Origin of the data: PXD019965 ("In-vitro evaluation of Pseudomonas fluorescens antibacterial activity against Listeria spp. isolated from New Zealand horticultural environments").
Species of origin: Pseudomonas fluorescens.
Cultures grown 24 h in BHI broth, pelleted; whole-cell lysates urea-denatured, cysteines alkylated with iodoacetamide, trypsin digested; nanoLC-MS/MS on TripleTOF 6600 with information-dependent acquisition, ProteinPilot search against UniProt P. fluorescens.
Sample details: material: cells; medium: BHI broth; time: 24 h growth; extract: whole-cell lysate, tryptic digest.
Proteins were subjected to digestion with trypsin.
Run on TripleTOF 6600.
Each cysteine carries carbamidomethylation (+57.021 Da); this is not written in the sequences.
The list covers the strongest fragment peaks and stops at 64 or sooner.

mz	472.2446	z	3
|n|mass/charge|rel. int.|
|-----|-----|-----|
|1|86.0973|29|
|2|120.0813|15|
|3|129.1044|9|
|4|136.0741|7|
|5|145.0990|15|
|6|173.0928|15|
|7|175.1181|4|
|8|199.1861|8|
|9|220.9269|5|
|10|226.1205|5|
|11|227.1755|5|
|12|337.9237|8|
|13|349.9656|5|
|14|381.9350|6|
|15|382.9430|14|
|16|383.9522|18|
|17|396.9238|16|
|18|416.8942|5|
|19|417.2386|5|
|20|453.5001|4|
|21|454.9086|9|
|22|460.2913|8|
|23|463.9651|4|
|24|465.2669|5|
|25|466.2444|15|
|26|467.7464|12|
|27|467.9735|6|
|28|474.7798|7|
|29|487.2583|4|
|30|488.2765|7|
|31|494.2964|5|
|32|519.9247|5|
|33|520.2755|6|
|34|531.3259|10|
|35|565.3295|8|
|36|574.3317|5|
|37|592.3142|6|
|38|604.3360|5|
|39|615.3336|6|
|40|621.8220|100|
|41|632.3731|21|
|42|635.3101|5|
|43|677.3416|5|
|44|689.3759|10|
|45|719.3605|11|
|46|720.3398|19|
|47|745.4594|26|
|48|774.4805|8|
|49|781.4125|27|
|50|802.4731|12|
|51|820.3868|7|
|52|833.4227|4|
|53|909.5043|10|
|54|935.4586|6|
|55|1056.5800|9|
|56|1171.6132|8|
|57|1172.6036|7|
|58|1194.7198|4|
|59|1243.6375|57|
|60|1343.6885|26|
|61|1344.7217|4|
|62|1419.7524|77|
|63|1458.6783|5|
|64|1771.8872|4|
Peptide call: ATADFKTDAAYLK (prob. 99%)
Error: -1.4 ppm
Bond coverage: 8 of 12
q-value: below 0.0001
Fragment assignments:
- y11++, 621.8220
- immonium L/I, 86.0973
- y7, 781.4125
- y12, 1343.6885
- prec-H2O+++, 466.2444
- a2, 145.0990
- b2, 173.0928
- immonium F, 120.0813
- y8, 909.5043
- y9, 1056.5800
- y1-H2O, 129.1044
- y10, 1171.6132
- y5, 565.3295
- immonium Y, 136.0741
- y9-NH3++, 520.2755
- b3-H2O, 226.1205
- y4, 494.2964